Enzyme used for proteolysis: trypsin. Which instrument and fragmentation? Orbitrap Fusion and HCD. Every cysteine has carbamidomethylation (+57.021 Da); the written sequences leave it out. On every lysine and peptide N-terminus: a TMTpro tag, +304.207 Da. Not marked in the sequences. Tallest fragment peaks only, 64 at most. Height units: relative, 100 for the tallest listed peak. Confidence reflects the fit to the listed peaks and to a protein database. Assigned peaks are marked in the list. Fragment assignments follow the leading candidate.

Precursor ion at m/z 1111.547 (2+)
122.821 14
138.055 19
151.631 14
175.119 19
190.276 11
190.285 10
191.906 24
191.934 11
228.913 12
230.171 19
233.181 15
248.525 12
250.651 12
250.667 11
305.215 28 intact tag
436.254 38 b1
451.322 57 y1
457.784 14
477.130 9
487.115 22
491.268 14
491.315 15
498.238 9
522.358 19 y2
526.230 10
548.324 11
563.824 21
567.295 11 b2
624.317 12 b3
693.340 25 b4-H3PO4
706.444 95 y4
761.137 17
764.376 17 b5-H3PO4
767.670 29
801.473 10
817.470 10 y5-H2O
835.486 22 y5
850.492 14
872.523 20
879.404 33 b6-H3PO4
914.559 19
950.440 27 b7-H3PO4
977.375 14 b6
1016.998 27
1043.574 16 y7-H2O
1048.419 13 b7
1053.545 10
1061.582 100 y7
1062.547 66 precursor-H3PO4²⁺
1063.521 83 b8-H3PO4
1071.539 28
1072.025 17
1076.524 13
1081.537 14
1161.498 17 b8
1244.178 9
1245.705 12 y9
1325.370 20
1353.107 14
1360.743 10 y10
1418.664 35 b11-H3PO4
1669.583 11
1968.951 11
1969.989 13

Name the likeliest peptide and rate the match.
MMGS(+79.97)ADALPEEPSAK, firm, 99%

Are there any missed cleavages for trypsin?
None were missed.

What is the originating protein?
Ubiquitin carboxyl-terminal hydrolase 14 (Usp14, Q9JMA1), residues 71 to 85.

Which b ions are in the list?
b1, b2, b3, b6, b7 and b8.